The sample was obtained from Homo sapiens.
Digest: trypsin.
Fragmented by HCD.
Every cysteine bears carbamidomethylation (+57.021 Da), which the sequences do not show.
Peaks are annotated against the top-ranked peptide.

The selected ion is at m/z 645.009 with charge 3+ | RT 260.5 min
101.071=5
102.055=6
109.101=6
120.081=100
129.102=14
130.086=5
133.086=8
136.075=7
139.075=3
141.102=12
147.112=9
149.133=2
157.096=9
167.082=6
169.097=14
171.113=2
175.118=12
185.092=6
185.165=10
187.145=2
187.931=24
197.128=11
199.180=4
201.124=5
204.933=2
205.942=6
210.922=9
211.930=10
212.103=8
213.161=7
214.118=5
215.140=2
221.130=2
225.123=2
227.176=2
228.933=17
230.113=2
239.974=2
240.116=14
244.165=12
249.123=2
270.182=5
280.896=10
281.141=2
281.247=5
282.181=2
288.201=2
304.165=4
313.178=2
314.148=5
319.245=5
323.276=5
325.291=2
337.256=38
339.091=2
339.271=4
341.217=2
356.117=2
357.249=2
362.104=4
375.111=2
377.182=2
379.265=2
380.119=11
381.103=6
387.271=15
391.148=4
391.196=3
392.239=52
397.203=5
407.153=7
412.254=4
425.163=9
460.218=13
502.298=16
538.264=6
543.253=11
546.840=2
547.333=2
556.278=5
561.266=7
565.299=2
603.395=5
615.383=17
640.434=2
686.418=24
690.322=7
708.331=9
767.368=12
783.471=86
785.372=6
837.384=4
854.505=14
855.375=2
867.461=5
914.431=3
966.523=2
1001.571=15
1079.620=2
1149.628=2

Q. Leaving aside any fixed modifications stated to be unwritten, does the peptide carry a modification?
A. Reportable modification: yes; cyclisation to pyroglutamate on the N-terminus.

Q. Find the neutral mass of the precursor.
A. 1932.005 Da [(m/z − 1.00728) × 3].

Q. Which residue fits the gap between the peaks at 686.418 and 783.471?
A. That is a gap of 97.053, so it matches proline (P) (residue mass 97.053).

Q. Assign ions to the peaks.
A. 175.118 (y(1)), 288.201 (y(2)), 387.271 (y(3)), 502.298 (y(4)), 615.383 (y(5)), 686.418 (y(6)), 783.471 (y(7)), 392.239 (y(7)^2), 854.505 (y(8)), 1001.571 (y(9)), 225.123 (b(2)), 556.278 (b(5)), 304.165 (b(3)-H2O), 391.196 (b(4)-H2O), 538.264 (b(5)-H2O), 767.368 (b(7)-H2O), 914.431 (b(8)-H2O), 197.128 (a(2)), 141.102 (int(AP-CO)), 157.096 (int(PS-CO)), 167.082 (int(PS-H2O)), 169.097 (int(AP)), 185.092 (int(PS)), 185.165 (int(VI-CO)), 212.103 (int(QT-H2O)), 213.161 (int(VI)), 221.130 (int(TF-CO)), 230.113 (int(QT)), 249.123 (int(TF)), 282.181 (int(PAL)), 377.182 (int(FQT)), 460.218 (int(PSFQ)), 561.266 (int(PSFQT)), 708.331 (int(PSFQTF)), 101.071 (imm Q), 120.081 (imm F)

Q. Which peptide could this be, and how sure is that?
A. (-17.03)-QLPSFQTFFAPALDVIR
Probability correct: 0.99
Could also be: none in contention

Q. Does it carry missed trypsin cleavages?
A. No site was missed.

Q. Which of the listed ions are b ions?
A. b2 and b5.

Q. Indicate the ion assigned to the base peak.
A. m/z 120.081 is identified as imm F, representing the immonium ion of phenylalanine.

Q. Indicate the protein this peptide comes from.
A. Endothelial cell-selective adhesion molecule (ESAM, Q96AP7), residues 190 to 206.